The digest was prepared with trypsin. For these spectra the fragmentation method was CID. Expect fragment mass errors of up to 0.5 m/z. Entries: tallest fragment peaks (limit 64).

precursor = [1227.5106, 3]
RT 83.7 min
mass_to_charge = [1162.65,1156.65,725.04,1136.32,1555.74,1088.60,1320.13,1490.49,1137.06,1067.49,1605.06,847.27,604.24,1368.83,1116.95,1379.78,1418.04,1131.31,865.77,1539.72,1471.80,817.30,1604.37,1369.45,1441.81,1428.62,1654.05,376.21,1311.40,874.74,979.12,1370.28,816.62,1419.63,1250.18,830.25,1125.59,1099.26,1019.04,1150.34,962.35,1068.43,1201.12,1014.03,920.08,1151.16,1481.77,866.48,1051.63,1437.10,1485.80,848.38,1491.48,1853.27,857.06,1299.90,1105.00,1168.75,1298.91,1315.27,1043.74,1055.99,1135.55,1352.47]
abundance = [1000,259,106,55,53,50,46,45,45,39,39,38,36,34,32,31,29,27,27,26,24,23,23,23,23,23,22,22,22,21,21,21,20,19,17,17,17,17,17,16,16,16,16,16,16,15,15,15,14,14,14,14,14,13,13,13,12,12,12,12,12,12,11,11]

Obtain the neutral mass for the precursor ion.
Neutral mass = 3 × (m/z − 1.00728) = 3679.510 Da.

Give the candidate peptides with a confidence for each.
(+42.01)-MEQLS(+79.97)DEEIDHGAEEDS(+79.97)DK(+229.16)EDQDLDK(+229.16) (confidence 99%)

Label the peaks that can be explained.
376.21 → y1+
604.24 → y3+
725.04 → y8++
817.30 → y10-H3PO4++
1136.32 → y16-H3PO4++
1311.40 → b20-H3PO4++
1368.83 → b21-H3PO4++
1428.62 → y20++
1490.49 → b23-H3PO4++
1604.37 → b25-H3PO4++